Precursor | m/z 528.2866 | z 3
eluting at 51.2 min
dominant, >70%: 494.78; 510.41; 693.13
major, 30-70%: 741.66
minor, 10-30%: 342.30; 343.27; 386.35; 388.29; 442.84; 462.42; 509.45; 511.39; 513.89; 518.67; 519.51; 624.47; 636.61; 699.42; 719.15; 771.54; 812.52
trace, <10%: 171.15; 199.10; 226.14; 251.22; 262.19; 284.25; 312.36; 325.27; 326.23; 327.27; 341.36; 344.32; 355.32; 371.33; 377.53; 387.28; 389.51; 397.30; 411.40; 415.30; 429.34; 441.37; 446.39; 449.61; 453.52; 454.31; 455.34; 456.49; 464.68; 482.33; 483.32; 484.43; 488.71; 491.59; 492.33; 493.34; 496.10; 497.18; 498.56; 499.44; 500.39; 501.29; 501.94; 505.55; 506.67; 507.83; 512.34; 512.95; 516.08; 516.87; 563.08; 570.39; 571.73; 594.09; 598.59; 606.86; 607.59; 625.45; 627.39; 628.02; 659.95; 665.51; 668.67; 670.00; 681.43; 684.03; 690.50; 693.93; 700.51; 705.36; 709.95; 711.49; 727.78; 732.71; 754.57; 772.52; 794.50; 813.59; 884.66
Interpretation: TPLEQ(+0.98)EIFNLLHK
Probability correct: 0.95
Mods: deamidation on Q5 | Formula: C73H115N17O22 | Calculated monoisotopic mass: 1581.8403 Da | Precursor neutral mass: 1581.838 Da
What each peak is: 397.30 [y3], 510.41 [y4], 624.47 [y5], 771.54 [y6], 386.35 [y6^2], 884.66 [y7], 442.84 [y7^2], 571.73 [y9^2], 636.61 [y10^2], 693.13 [y11^2], 462.42 [y11^3], 741.66 [y12^2], 494.78 [y12^3], 312.36 [b3], 441.37 [b4], 570.39 [b5], 699.42 [b6], 812.52 [b7], 719.15 [b12^2], 684.03 [y11-H2O^2], 171.15 [a2], 511.39 [y4 13C], 625.45 [y5 13C], 700.51 [b6 13C], 772.52 [y6 13C], 813.59 [b7 13C]

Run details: The sample was taken from Homo sapiens. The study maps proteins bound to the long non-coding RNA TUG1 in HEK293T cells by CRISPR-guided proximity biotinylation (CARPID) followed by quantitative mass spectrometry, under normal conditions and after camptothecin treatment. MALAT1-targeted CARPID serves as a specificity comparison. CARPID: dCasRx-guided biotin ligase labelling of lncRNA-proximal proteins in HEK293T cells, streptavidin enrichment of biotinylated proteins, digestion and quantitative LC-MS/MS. Experimental condition: strain: HEK293T; material: cells; treatment: bait: MALAT1-targeting guide RNA; method: CARPID proximity labelling, LC-MS/MS. Digestion enzyme: trypsin. The fragment scans are low resolution (about ±0.5 m/z).